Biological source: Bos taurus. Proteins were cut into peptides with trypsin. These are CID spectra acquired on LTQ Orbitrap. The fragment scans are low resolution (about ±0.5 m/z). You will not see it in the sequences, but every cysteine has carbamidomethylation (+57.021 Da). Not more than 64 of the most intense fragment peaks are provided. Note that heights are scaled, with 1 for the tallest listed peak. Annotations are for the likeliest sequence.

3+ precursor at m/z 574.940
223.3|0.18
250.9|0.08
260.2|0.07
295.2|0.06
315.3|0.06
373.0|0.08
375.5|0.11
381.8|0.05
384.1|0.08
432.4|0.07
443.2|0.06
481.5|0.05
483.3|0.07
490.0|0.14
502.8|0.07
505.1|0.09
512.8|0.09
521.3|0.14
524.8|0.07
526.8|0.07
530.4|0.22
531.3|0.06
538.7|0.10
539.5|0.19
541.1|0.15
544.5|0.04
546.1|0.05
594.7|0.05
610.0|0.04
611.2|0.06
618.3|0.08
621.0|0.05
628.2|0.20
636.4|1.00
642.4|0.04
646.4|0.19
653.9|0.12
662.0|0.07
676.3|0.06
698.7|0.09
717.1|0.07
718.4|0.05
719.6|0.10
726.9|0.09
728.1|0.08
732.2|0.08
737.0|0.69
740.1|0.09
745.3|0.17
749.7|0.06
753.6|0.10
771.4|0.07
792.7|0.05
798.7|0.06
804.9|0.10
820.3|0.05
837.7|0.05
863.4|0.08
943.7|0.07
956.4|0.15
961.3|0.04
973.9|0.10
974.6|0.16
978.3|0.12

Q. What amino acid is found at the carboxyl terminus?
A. Lysine [K].

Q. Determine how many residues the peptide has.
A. Residues: 14.

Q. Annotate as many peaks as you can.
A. b2 250.9 | y2 260.2 | y6++ 375.5 | y7++ 432.4 | b4 483.3 | y8++ 490.0 | y4 521.3 | y9-H2O++ 530.4 | y9++ 539.5 | y10++ 621.0 | b5-H2O 628.2 | y5 636.4 | b5 646.4 | y12++ 737.0 | b6 745.3 | y7 863.4 | b8-H2O 956.4 | y8 978.3

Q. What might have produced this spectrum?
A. SYMTYVDNIDNFLK [99%]

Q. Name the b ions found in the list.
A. b2, b4, b5 and b6.